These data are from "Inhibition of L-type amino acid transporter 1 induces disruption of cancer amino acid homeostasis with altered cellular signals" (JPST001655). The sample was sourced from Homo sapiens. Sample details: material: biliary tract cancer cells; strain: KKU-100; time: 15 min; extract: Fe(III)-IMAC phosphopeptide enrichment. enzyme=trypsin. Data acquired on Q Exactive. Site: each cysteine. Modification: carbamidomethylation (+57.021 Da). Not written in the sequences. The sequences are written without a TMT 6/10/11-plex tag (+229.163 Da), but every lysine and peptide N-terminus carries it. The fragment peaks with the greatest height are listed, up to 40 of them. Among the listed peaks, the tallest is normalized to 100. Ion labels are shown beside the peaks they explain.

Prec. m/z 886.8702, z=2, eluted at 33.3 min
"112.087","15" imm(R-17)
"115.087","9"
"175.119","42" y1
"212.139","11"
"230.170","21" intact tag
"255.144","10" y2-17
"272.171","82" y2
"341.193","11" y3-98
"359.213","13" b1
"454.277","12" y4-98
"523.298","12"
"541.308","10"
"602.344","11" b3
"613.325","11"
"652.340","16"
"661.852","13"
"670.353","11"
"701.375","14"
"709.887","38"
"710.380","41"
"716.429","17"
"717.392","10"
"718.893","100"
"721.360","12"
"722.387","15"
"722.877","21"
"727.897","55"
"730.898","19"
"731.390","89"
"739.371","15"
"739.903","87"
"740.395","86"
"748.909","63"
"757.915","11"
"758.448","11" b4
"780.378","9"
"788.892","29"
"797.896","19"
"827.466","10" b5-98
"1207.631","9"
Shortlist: {"ESRRS(+79.97)ES(+79.97)LS(+79.97)PR": "tentative, 55%", "ES(+79.97)RRS(+79.97)ESLS(+79.97)PR": "tentative, 40%"}
Species: Homo sapiens